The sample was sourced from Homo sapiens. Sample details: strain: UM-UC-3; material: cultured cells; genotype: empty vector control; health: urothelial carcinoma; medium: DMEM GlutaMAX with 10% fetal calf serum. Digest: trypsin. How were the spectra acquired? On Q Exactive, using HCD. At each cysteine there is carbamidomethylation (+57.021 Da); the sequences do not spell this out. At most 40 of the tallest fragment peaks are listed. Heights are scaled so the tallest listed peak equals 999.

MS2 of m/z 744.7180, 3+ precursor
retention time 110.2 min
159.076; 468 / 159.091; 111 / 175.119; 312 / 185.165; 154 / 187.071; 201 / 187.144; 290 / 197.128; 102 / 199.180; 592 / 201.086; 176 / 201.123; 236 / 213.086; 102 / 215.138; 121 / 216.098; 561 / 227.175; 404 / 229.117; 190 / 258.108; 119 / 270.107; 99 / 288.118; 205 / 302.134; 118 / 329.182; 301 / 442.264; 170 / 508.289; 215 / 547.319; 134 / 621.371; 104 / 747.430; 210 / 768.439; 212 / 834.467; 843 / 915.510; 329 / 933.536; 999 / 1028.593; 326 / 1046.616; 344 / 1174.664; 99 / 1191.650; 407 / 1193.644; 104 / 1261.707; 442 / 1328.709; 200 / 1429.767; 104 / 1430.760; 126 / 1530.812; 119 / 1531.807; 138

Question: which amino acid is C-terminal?
Residue: arginine (R).

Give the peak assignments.
y1 +R at 175.119, y4 +GLY at 508.289, y5 +L at 621.371, y6 +F at 768.439, y7 +F at 915.510, y8 +L at 1028.593, y9 +Y at 1191.650, y10 +H at 1328.709, y11 +T at 1429.767, y12 +T at 1530.812, b2 +TG at 159.076, b3 +E at 288.118, b3-H2O at 270.107, GEA internal at 258.108, AET internal at 302.134, y11 13C at 1430.760, y12 13C at 1531.807

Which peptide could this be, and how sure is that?
TGEAETITTHYLFFLGLYR (confidence 99%)

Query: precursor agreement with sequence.
Taking 744.7160 as the calculated m/z, the error equals +2.6 ppm.

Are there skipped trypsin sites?
The peptide contains none.

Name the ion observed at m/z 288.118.
The peak at m/z 288.118 belongs to b3, i.e. the first 3 residues (TGE), charge 1+.